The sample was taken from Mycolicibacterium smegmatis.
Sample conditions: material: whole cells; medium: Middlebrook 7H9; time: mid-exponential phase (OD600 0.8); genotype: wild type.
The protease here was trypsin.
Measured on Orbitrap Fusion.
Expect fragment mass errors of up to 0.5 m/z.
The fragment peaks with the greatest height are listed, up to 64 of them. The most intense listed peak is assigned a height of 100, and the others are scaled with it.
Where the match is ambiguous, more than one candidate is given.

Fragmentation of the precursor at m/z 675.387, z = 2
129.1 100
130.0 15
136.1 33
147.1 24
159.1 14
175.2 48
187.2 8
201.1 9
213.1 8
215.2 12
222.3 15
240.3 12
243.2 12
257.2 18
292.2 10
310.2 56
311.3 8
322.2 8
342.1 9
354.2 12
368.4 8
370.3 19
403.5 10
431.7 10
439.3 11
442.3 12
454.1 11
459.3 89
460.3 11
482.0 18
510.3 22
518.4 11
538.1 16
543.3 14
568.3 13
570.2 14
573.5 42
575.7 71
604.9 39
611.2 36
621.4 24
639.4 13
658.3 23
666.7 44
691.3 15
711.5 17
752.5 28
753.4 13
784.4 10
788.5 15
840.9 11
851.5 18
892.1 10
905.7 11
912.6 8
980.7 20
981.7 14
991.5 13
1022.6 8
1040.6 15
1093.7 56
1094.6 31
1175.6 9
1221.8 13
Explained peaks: 147.1 (y_1 +K) | 310.2 (y_2 +Y) | 439.3 (y_3 +E) | 510.3 (y_4 +A) | 639.4 (y_5 +E) | 752.5 (y_6 +L) | 851.5 (y_7 +V) | 980.7 (y_8 +E) | 1093.7 (y_9 +L) | 1221.8 (y_10 +K) | 611.2 (y_10²⁺) | 257.2 (b_2 +KK) | 370.3 (b_3 +L) | 711.5 (b_6 +EVL) | 1040.6 (b_9 +EAE) | 129.1 (y_1-H2O) | 292.2 (y_2-H2O) | 621.4 (y_5-H2O) | 240.3 (b_2-NH3) | 1022.6 (b_9-H2O) | 666.7 (parent-H2O²⁺) | 136.1 (Y immonium) | 753.4 (y_6 M+1) | 981.7 (y_8 M+1) | 1094.6 (y_9 M+1)
Ranked matches:
* KKLEVLEAEYK - very high, 99%
Calculated monoisotopic mass: 1348.7602 Da
Matched intensity: 49%
Protein match: DNA polymerase III subunit alpha (dnaE1, I7FDH2)
Position in protein: 745-755
Protein's organism: Mycolicibacterium smegmatis
Measured neutral mass: 1348.759 Da
Order not shown by the fragments: none